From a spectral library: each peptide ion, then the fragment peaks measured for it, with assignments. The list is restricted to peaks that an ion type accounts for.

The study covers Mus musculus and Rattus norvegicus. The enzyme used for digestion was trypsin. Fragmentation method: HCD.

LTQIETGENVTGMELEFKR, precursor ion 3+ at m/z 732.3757
101.072 51 imm(Q)
102.056 13 imm(E)
104.054 6 imm(M)
159.077 9 int TG
175.120 33 y1
187.072 16 int GE
187.145 31 a2
197.130 49 b2-18
212.105 7 int TQ-18
214.156 29 int QI-28
215.140 27 b2
225.124 9 int IE-18
230.115 30 int TQ
242.151 10 int QI
243.134 13 int IE
288.120 8 int ETG
301.114 13 int GEN
303.215 9 y2
325.189 49 b3-18
343.200 27 b3
402.164 11 int TGEN
450.285 25 y3
555.786 13 y9(2+)
579.326 18 y4
662.348 12 y11(2+)
692.410 27 y5
755.369 15 y13(2+)
755.878 17 y13(2+)+i
805.900 18 y14(2+)
806.399 29 y14(2+)+i
821.456 30 y6
861.414 8 y15-18(2+)
861.915 15 y15-17(2+)
870.414 17 y15(2+)
926.959 15 y16(2+)
927.469 19 y16(2+)+i
952.497 14 y7
982.474 11 y17-17(2+)
1009.516 75 y8
1110.567 100 y9
1209.638 15 y10
1323.689 13 y11
Match confidence: firm, 99%

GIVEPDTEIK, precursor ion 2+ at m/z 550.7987
129.103 26 y1-18
143.119 100 a2
147.114 12 y1
171.114 46 b2
201.125 32 int VE-28
229.120 30 int VE
260.198 10 y2
270.183 18 b3
314.135 7 int PDT
351.687 21 y6(2+)
371.231 6 y3-18
443.179 32 int EPDT
490.289 22 y4
556.262 14 int PDTEI
605.317 5 y5
702.367 93 y6
813.400 23 y7-18
831.413 19 y7
930.477 28 y8
Match confidence: firm, 99%

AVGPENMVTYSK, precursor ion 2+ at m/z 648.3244
102.056 8 imm(E)
104.053 8 imm(M)
127.087 40 int GP-28
129.103 44 y1-18
130.087 12 y1-17
136.076 15 imm(Y)
143.119 100 a2
147.113 22 y1
155.082 32 int GP
171.114 34 b2
199.108 10 int PE-28
227.104 17 int PE
228.134 13 b3
234.146 36 y2
254.152 5 int VGP
284.127 15 int GPE
341.149 8 int PEN
397.210 22 y3
472.190 7 int PENM
498.259 53 y4
534.757 33 y9(2+)
563.273 18 y10(2+)
597.328 33 y5
728.360 29 y6
842.405 42 y7
953.444 9 y8-18
971.451 26 y8
1068.512 16 y9
1125.531 47 y10
Match confidence: firm, 99%

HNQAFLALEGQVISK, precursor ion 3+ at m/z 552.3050
101.072 22 imm(Q)
102.056 18 imm(E)
110.072 41 imm(H)
120.081 100 imm(F)
129.103 41 y1-18
130.087 12 y1-17
147.113 27 y1
173.130 14 int IS-28
185.166 27 int VI-28
186.089 16 int GQ
201.124 12 int IS
213.161 25 int VI
215.140 34 y4-17(2+)
228.136 14 int QV
234.146 39 y2
243.134 11 int LE
252.110 13 b2
285.157 30 int GQV
297.121 22 int EGQ-18
315.131 23 int EGQ
347.230 27 y3
362.155 11 b3-18
380.170 25 b3
414.200 12 int EGQV
446.297 9 y4
451.206 62 b4
598.272 78 b5
631.383 58 y6
711.359 43 b6
754.399 12 a7
760.421 47 y7
765.381 16 b7-17
782.403 60 b7
873.512 14 y8
Match confidence: firm, 99%

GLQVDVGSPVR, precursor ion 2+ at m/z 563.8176
101.072 54 imm(Q)
143.118 57 a2
169.134 4 int PV-28
171.114 35 b2
175.120 30 y1
197.128 4 int PV
200.140 14 int QV-28
228.136 6 int QV
242.149 4 int LQ
271.177 6 a3
299.172 47 b3
343.162 7 int QVD
354.216 14 y3-17
371.242 19 y3
458.273 11 y4
469.760 27 y9-18(2+)
515.295 88 y5
614.365 69 y6
711.385 4 y7-18
729.392 100 y7
828.459 72 y8
939.498 12 y9-17
956.513 16 y9
Match confidence: firm, 99%